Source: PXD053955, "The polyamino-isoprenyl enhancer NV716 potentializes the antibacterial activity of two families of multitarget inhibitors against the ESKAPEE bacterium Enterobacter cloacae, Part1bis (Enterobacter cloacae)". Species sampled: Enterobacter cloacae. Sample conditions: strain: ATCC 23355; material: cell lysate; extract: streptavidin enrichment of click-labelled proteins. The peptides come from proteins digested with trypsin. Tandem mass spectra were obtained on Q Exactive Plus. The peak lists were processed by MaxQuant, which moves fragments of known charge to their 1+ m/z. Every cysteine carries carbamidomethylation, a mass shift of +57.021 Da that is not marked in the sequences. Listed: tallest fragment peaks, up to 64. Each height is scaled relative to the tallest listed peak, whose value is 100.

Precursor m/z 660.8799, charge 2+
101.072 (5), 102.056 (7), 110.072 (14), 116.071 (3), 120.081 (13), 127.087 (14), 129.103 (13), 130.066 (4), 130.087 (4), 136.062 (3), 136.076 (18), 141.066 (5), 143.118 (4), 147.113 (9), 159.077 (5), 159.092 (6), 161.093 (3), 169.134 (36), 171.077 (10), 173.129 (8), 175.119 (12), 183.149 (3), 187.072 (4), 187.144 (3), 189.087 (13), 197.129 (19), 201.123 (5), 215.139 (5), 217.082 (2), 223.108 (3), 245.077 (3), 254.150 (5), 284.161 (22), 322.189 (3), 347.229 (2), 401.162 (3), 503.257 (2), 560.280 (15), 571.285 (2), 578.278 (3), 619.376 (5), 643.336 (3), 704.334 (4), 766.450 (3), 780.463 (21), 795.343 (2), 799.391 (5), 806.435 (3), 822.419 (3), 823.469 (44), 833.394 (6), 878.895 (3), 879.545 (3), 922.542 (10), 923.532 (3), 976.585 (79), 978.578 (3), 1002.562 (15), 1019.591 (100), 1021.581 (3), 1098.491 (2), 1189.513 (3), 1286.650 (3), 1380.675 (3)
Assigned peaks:
147.113: y1 +K
347.229: y3 +SI
619.376: y5 +TK[+43.0058]
766.450: y6 +F
823.469: y7 +G
922.542: y8 +V
1019.591: y9 +P
189.087: b2 +ST
129.103: y1-H2O
130.087: y1-NH3
806.435: y7-NH3
1002.562: y9-NH3
171.077: b2-H2O
284.161: b3-H2O
161.093: a2
254.150: internal PVG
120.081: F immonium
Possible sequences:
  STIPVGFTK[+43.0058]SIK, probability 90%
Mods: carbamylation on K9
Monoisotopic mass: 1319.7449 Da
Precursor error: +0.3 ppm
Intensity explained: 43%
Cleavages seen: 8 of 11
Order not fixed by the main ion series: S1-T2, T8-K9, S10-I11